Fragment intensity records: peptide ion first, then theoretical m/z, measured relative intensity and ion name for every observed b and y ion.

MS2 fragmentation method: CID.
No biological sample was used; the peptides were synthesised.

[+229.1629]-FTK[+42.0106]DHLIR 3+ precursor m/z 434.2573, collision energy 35
[175.12, 22] [y1+]
[269.68, 87] [y4++]
[288.20, 47] [y2+]
[327.19, 8] [y5++]
[377.24, 8] [b1+]
[401.29, 71] [y3+]
[412.24, 8] [y6++]
[450.74, 100] [b5++]
[462.77, 11] [y7++]
[478.29, 13] [b2+]
[507.28, 19] [b6++]
[538.35, 29] [y4+]
[563.83, 20] [b7++]
[648.39, 10] [b3+]
[653.37, 21] [y5+]
[763.42, 41] [b4+]
[823.48, 2] [y6+]
[900.48, 4] [b5+]
[924.53, 2] [y7+]

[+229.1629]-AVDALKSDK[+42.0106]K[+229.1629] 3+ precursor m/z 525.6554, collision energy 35
[188.64, 4] [y1++]
[273.69, 12] [y2++]
[301.21, 4] [b1+]
[331.21, 9] [y3++]
[374.72, 44] [y4++]
[376.28, 100] [y1+]
[400.28, 20] [b2+]
[414.26, 98] [b6++]
[438.77, 3] [y5++]
[457.78, 36] [b7++]
[495.31, 12] [y6++]
[515.30, 62] [b3+]
[530.83, 1] [y7++]
[546.38, 85] [y2+]
[586.34, 6] [b4+]
[588.35, 3] [y8++]
[600.35, 58] [b9++]
[637.88, 5] [y9++]
[661.41, 30] [y3+]
[699.42, 3] [b5+]
[748.44, 85] [y4+]
[827.52, 16] [b6+]
[876.54, 4] [y5+]
[914.55, 4] [b7+]
[1029.58, 2] [b8+]

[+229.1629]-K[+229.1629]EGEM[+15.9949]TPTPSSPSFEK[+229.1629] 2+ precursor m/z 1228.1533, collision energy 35
[587.43, 14] [b1+]
[716.47, 14] [b2+]
[836.47, 71] [y5+]
[902.53, 29] [b4+]
[923.50, 29] [y6+]
[1107.59, 100] [y8+]
[1150.62, 43] [b6+]
[1305.69, 71] [y10+]
[1348.72, 43] [b8+]
[1406.74, 14] [y11+]
[1532.80, 14] [b10+]
[1619.84, 29] [b11+]
[1739.84, 14] [y14+]